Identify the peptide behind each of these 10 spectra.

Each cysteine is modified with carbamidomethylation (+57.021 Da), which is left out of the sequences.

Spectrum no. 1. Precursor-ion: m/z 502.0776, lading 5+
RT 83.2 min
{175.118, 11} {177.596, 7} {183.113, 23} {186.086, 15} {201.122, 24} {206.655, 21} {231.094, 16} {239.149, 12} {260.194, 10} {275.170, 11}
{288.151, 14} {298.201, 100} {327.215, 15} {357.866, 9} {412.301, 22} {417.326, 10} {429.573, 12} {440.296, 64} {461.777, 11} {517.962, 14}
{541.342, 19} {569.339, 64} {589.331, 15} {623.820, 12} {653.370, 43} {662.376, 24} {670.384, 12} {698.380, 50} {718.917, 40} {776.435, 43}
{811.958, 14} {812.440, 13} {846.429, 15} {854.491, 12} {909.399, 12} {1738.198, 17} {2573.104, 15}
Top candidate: VRALEEANADLEVKIRDWHLK with an M+1 precursor
Certainty: 0.90
Species: Homo sapiens | Stretches of unproven order: V1-A3, A7-N8, E12-H19, L20-K21
Interpreted peaks:
AN internal: 186.086
b2-NH3+: 239.149
y2+: 260.194
b3+: 327.215
a4+: 412.301
b4+: 440.296
y12+++: 517.962
a5+: 541.342
b5+: 569.339
y10-H2O++: 653.370
y10++: 662.376
a6+: 670.384
b6+: 698.380
y11++: 718.917
y12++: 776.435
y13++: 811.958

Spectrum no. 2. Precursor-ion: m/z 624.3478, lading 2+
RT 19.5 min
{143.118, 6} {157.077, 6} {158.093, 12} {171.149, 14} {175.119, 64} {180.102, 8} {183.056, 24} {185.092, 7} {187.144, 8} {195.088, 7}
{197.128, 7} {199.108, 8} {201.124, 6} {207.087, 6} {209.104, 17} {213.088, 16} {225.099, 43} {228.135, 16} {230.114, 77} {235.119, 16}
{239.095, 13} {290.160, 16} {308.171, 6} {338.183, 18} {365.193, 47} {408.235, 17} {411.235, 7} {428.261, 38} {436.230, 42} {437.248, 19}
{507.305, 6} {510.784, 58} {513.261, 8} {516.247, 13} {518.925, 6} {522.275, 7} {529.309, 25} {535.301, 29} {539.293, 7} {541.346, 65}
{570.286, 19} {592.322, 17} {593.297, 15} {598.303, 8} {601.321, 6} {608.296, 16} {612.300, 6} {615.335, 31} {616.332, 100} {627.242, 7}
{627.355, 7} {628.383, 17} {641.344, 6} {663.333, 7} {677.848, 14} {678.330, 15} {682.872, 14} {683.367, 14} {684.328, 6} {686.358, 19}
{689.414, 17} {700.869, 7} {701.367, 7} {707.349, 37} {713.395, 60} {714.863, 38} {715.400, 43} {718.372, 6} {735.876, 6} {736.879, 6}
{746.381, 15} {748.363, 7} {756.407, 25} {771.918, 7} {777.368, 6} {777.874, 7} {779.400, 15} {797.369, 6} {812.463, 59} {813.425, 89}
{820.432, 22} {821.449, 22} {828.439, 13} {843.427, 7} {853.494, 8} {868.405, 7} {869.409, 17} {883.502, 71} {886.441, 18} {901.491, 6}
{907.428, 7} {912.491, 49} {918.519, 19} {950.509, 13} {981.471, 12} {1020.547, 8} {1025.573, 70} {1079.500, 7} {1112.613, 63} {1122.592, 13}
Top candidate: [Acetyl]-KGHAVGDIPGVR
Certainty: 0.99
Species: Homo sapiens | Stretches of unproven order: P9-V11
Interpreted peaks:
a1+: 143.118
y1-NH3+: 158.093
y1+: 175.119
b2+: 228.135
HAV internal: 308.171
b3+: 365.193
a4+: 408.235
y4-NH3+: 411.235
y4+: 428.261
b4+: 436.230
a5+: 507.305
y10++: 510.784
b5+: 535.301
y11++: 539.293
y5+: 541.346
b6+: 592.322
b7+: 707.349
y7+: 713.395
y8+: 812.463
b8+: 820.432
y9+: 883.502

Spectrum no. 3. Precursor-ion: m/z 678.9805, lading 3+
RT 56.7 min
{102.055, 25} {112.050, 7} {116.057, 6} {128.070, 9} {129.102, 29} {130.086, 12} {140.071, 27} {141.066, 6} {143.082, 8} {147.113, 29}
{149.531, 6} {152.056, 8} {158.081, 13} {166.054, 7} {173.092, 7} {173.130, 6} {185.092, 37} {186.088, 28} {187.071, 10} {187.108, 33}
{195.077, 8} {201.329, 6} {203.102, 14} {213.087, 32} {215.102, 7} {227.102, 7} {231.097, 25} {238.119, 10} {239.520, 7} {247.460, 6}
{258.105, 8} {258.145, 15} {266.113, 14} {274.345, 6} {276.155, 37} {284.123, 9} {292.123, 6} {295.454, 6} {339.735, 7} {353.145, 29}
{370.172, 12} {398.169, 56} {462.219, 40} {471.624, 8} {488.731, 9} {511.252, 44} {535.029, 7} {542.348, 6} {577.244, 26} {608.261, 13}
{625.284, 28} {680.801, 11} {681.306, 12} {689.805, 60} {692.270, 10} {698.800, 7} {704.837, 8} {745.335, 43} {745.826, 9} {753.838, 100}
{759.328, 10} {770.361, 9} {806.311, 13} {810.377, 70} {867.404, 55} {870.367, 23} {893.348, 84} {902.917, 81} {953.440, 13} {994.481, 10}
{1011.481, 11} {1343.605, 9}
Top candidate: ETANLQERSISNDDGEEK
Certainty: 0.99
Species: Homo sapiens | Stretches of unproven order: R8-I10
Interpreted peaks:
a1+: 102.055
y1-H2O+: 129.102
y1-NH3+: 130.086
y1+: 147.113
TA internal: 173.092
AN internal: 186.088
GE internal: 187.071
y3++: 203.102
b2-H2O+: 213.087
b2+: 231.097
y2-H2O+: 258.145
y2+: 276.155
b3-H2O+: 284.123
b4-H2O+: 398.169
y4+: 462.219
b5-H2O+: 511.252
y5+: 577.244
y11++: 625.284
y12-H2O++: 680.801
y12-H2O++ 13C: 681.306
y12++: 689.805
y6+: 692.270
y13++: 753.838
y7+: 806.311
y14++: 810.377
y15++: 867.404
y8+: 893.348
y16++: 902.917
y17++: 953.440
b9-H2O+: 1011.481

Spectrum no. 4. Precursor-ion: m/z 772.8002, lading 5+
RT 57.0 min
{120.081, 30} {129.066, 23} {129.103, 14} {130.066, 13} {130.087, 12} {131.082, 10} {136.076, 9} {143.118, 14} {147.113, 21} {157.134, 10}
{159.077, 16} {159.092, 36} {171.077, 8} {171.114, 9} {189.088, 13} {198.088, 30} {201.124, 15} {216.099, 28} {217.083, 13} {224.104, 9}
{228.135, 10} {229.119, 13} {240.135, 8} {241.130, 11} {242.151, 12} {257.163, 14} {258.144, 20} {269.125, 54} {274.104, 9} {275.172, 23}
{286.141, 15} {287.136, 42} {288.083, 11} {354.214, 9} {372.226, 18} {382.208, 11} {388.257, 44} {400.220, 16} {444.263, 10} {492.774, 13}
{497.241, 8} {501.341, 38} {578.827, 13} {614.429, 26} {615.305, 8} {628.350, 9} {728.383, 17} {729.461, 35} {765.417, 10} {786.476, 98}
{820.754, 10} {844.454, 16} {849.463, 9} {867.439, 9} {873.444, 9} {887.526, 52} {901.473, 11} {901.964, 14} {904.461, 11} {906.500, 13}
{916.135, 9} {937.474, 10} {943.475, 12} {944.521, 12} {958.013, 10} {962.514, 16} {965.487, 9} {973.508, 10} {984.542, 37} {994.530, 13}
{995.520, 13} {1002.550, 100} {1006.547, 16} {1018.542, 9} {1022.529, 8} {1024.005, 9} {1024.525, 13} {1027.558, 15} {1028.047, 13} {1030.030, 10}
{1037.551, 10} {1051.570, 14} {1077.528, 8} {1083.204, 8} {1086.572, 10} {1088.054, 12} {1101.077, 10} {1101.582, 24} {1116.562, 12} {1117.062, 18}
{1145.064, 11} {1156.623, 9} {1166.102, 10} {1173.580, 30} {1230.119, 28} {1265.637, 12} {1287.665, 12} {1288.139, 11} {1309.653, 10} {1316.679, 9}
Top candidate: GASAINWTLIHGDKKGGFSIFWADDGLDTGDLLLQK
Certainty: 0.90
Species: Homo sapiens | Stretches of unproven order: G1-A2, N6-I10, H11-F21, W22-L27
Interpreted peaks:
immonium F: 120.081
b2+: 129.066
y1-H2O+: 129.103
y1-NH3+: 130.087
AS-CO internal: 131.082
GL-CO internal: 143.118
y1+: 147.113
AS internal: 159.077
immonium W: 159.092
GL internal: 171.114
DT-CO internal: 189.088
b3-H2O+: 198.088
SI internal: 201.124
b3+: 216.099
DT internal: 217.083
IN internal: 228.135
LD internal: 229.119
LQ internal: 242.151
y2-H2O+: 257.163
y2-NH3+: 258.144
b4-H2O+: 269.125
DTG internal: 274.104
y2+: 275.172
DGL internal: 286.141
b4+: 287.136
DDG internal: 288.083
a5+: 372.226
b5-H2O+: 382.208
y3+: 388.257
b5+: 400.220
y8++: 444.263
y9-H2O++: 492.774
b6-NH3+: 497.241
y4+: 501.341
y5+: 614.429
y6+: 729.461
y7+: 786.476
y8+: 887.526
y9-H2O+: 984.542
y9+: 1002.550
b20-H2O++: 1018.542
b10+: 1027.558
b21++: 1101.077
b21++ 13C: 1101.582

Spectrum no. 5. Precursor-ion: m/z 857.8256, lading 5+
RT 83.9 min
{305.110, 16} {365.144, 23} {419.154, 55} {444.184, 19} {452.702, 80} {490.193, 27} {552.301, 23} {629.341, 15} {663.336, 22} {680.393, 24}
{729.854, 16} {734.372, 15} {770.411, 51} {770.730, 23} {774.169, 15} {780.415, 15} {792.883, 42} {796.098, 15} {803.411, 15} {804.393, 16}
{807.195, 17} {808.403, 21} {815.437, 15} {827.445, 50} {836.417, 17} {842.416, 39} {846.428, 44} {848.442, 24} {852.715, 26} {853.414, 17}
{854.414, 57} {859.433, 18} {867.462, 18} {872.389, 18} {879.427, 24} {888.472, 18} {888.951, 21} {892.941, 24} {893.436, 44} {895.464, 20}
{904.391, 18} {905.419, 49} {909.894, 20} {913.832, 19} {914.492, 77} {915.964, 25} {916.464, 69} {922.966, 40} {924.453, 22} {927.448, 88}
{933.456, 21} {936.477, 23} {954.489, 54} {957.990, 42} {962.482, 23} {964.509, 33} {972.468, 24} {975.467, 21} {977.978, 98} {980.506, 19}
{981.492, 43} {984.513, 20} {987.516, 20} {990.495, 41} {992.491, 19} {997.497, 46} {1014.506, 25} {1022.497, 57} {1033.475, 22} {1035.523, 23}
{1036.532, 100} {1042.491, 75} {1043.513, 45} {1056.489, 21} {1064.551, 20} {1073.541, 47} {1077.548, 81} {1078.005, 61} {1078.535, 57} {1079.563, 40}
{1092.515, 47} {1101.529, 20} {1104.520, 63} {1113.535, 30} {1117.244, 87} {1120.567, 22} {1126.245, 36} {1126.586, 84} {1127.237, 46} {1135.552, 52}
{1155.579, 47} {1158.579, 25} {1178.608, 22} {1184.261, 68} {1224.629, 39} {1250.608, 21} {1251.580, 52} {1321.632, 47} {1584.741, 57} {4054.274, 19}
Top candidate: YNSQNQSNNQFVLYRITEATKTVGSDTFYSFKYEIK with an M+1 precursor
Certainty: 0.90
Species: Homo sapiens | Stretches of unproven order: Y1-S3, Q4-L13, Y14-K21, G24-D26, S30-F31, Y33-K36
Interpreted peaks:
b3+: 365.144
y4+: 552.301
y10++: 663.336
y5+: 680.393
y13++: 792.883
y14++: 842.416
y15++: 892.941
y15++ 13C: 893.436
y7+: 914.492
y23+++: 916.464
y8+: 1077.548
y9+: 1224.629
b21++: 1250.608
y13+: 1584.741

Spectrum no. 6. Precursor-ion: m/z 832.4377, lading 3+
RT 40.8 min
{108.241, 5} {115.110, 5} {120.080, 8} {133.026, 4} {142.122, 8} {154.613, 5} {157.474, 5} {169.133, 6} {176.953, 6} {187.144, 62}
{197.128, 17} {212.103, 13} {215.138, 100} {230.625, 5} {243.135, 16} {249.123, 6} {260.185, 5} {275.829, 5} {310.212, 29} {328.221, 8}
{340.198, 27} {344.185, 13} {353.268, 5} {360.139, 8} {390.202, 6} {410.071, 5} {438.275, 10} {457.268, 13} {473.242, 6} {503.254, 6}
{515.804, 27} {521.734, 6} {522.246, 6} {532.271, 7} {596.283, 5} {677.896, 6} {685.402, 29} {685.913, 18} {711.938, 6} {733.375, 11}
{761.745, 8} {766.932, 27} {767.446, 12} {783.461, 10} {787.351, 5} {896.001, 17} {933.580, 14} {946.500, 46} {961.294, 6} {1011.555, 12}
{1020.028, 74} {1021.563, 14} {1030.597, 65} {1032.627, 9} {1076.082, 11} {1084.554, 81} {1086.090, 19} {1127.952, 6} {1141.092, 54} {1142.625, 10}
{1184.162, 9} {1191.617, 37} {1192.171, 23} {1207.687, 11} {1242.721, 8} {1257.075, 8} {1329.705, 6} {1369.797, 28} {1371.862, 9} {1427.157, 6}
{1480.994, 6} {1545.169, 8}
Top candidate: LTIEFTEEYPNKPPTVRFVSK
Certainty: 0.90
Species: Homo sapiens | Stretches of unproven order: T6-E8, P10-K12, P13-K21
Interpreted peaks:
immonium F: 120.080
a2+: 187.144
b2-H2O+: 197.128
PN internal: 212.103
b2+: 215.138
IE internal: 243.135
FT internal: 249.123
b3-H2O+: 310.212
b3+: 328.221
PNK internal: 340.198
TEE internal: 360.139
IEF internal: 390.202
b4+: 457.268
y9++: 515.804
y12++: 685.402
b12++: 733.375
y13++: 766.932
y16++: 946.500
y17++: 1020.028
y9+: 1030.597
y18++: 1084.554
y19++: 1141.092
y20++: 1191.617
y12+: 1369.797

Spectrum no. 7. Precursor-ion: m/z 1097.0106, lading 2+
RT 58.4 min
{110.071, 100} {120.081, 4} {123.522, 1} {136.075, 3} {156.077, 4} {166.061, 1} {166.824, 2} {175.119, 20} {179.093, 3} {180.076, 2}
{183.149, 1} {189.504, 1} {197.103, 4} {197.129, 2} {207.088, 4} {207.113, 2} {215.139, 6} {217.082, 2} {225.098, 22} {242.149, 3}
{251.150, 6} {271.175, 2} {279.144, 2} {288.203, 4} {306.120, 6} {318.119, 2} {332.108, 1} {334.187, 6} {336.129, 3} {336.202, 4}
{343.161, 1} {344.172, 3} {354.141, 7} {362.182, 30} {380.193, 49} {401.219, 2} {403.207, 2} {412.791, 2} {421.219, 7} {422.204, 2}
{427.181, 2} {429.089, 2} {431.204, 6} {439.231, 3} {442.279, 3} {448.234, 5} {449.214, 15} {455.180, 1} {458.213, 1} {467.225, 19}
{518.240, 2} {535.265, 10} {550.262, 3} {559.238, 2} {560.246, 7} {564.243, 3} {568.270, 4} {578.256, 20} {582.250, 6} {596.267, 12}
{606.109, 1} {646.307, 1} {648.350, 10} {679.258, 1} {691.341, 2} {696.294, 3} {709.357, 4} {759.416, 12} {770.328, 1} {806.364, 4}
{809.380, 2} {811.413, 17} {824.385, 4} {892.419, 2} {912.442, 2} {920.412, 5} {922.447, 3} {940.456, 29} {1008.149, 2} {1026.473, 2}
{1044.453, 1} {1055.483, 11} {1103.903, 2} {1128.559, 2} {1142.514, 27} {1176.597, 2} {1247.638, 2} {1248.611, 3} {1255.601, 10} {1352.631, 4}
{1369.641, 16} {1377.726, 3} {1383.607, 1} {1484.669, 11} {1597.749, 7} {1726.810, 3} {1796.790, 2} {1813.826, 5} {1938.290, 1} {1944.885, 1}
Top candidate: ELHSELDNLSDEYLSCLR
Certainty: 0.99
Species: Homo sapiens | Stretches of unproven order: E1-H3
Interpreted peaks:
immonium H: 110.071
immonium Y: 136.075
y1+: 175.119
HS-CO internal: 197.103
HS-H2O internal: 207.088
a2+: 215.139
SE internal: 217.082
HS internal: 225.098
LH internal: 251.150
y2-NH3+: 271.175
y2+: 288.203
SDE internal: 332.108
HSE-H2O internal: 336.129
LDN internal: 343.161
HSE internal: 354.141
b3-H2O+: 362.182
b3+: 380.193
y3-NH3+: 431.204
a4+: 439.231
y3+: 448.234
b4-H2O+: 449.214
b4+: 467.225
y4-NH3+: 518.240
y4+: 535.265
a5+: 568.270
b5-H2O+: 578.256
b5+: 596.267
y5+: 648.350
b6-H2O+: 691.341
b6+: 709.357
b7-H2O+: 806.364
y6+: 811.413
b7+: 824.385
b8-H2O+: 920.412
y7-H2O+: 922.447
y7+: 940.456
y8+: 1055.483
y9+: 1142.514
y10+: 1255.601
y11+: 1369.641
y12+: 1484.669
y13+: 1597.749
y14+: 1726.810
y15-NH3+: 1796.790
y15+: 1813.826

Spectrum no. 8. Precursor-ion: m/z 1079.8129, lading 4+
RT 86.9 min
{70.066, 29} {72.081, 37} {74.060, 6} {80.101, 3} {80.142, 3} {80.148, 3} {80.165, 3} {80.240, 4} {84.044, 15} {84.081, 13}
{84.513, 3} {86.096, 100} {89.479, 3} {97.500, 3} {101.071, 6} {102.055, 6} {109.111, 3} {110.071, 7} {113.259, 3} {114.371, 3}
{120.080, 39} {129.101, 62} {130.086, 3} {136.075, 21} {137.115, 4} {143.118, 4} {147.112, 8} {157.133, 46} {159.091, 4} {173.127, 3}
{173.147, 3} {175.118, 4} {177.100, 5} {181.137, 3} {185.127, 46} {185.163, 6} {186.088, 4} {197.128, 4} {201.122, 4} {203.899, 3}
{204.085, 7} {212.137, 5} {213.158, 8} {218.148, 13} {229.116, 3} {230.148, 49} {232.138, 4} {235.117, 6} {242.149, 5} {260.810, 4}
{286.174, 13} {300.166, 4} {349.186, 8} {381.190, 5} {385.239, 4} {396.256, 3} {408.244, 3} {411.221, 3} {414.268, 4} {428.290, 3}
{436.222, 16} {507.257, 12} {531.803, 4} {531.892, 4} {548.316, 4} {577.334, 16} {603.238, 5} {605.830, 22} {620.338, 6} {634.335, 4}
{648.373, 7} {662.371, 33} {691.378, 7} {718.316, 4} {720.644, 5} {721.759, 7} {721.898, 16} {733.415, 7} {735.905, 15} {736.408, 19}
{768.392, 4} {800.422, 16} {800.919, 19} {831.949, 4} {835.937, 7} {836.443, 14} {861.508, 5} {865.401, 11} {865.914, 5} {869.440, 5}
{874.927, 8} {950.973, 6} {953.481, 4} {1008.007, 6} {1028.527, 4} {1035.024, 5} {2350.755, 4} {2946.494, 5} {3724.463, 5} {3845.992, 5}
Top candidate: AITKYGVKPHDIFEANDLFENTNHTQVQSTLLALASMAK
Certainty: 0.99
Species: Homo sapiens | Stretches of unproven order: A1-I2, G6-V7, P9-H10, N16-L32
Interpreted peaks:
immonium P: 70.066
immonium V: 72.081
y1++: 74.060
immonium E-H2O: 84.044
immonium K-NH3: 84.081
immonium L/I: 86.096
immonium Q: 101.071
immonium E: 102.055
immonium H: 110.071
immonium F: 120.080
y1-H2O+: 129.101
y1-NH3+: 130.086
immonium Y: 136.075
y1+: 147.112
a2+: 157.133
b2+: 185.127
AN internal: 186.088
y2-NH3+: 201.122
TK-H2O internal: 212.137
y2+: 218.148
DI internal: 229.116
TK internal: 230.148
PH internal: 235.117
b3+: 286.174
y3+: 349.186
b4-H2O+: 396.256
b4+: 414.268
y4+: 436.222
y5+: 507.257
b10++: 548.316
b5+: 577.334
b11++: 605.830
y6+: 620.338
b12++: 662.371
y7+: 691.378
y14-H2O++: 721.898
b7+: 733.415
b13++: 735.905
b13++ 13C: 736.408
b14++: 800.422
b14++ 13C: 800.919
b15++: 835.937
b8+: 861.508

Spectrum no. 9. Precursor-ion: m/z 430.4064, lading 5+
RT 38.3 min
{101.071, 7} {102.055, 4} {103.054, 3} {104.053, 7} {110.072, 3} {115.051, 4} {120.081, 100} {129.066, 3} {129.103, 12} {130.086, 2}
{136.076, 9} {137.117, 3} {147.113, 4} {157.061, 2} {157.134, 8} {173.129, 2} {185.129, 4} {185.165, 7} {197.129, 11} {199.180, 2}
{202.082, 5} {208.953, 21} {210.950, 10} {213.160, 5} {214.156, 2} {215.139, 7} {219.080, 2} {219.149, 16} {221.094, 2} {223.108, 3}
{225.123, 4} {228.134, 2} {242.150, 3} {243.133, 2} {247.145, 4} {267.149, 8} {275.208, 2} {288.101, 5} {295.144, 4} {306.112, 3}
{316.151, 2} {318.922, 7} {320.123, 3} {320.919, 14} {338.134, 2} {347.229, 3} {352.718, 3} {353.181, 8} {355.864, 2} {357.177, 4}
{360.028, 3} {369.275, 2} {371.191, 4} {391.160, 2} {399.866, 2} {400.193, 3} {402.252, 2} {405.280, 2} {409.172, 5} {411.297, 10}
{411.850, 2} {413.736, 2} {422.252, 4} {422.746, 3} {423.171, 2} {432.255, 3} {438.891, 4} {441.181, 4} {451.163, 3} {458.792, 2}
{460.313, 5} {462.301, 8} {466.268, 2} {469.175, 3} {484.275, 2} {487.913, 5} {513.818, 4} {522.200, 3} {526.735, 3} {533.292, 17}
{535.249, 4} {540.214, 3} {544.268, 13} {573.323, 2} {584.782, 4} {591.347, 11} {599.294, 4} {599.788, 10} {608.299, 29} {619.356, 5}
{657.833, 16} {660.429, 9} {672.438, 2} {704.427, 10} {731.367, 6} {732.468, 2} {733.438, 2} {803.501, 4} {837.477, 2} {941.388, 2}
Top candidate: MSSYAFFVQTCREEHKK
Certainty: 0.90
Stretches of unproven order: M1-S2, T10-H15
Interpreted peaks:
immonium Q: 101.071
immonium E: 102.055
immonium M: 104.053
immonium H: 110.072
immonium F: 120.081
y1-H2O+: 129.103
y1-NH3+: 130.086
immonium Y: 136.076
y1+: 147.113
b2+: 219.080
y2+: 275.208
b3-H2O+: 288.101
b3+: 306.112
SSY-H2O internal: 320.123
SSY internal: 338.134
SSYA internal: 409.172
y10+++: 438.891
a4+: 441.181
b4-H2O+: 451.163
b4+: 469.175
y11+++: 487.913
b5-H2O+: 522.200
b5+: 540.214
y8++: 544.268
y9-H2O++: 599.294
y9-NH3++: 599.788
y9++: 608.299
y10++: 657.833
y11++: 731.367

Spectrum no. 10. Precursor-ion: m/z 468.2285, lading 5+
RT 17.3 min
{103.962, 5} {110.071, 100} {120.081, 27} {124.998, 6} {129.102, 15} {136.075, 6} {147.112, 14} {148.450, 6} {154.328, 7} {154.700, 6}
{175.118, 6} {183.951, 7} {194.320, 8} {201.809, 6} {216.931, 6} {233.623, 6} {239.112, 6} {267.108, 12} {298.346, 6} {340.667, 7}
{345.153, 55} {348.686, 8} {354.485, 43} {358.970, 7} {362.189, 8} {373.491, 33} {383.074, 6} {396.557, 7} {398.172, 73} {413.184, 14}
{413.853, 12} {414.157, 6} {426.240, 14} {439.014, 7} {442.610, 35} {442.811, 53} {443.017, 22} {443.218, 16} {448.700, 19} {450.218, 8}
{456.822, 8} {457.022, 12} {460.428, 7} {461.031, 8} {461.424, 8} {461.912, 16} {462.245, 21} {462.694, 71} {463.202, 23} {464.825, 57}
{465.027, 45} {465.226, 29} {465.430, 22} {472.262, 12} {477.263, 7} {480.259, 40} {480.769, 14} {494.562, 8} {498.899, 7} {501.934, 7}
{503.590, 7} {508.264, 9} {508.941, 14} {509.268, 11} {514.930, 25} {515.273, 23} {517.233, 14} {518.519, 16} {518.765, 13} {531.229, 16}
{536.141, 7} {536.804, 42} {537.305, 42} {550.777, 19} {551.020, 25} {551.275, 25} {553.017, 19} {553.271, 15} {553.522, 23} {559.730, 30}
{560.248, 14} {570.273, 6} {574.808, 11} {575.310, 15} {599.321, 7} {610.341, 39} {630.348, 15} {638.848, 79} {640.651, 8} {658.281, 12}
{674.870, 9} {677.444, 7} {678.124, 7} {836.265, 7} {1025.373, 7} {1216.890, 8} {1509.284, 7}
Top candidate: HEERQDEHGFISREFHRK
Certainty: 0.99
Species: Homo sapiens | Stretches of unproven order: H1-E2, E3-Q5, S12-R17
Interpreted peaks:
immonium H: 110.071
immonium F: 120.081
y1-H2O+: 129.102
y1+: 147.112
a2+: 239.112
b2+: 267.108
b8+++: 354.485
b9+++: 373.491
b6++: 398.172
y10+++: 426.240
b7++: 462.694
p-NH3^5: 464.825
p-NH3^5 13C: 465.027
p-NH3^5 13C2: 465.226
p-NH3^5 13C3: 465.430
y7++: 480.259
y12+++: 514.930
b8++: 531.229
y8++: 536.804
y8++ 13C: 537.305
y13+++: 553.271
b9++: 559.730
y9++: 610.341
y10-NH3++: 630.348
y10++: 638.848

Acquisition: The sample originates from Homo sapiens. Digest: trypsin. Peptide fragmentation: HCD.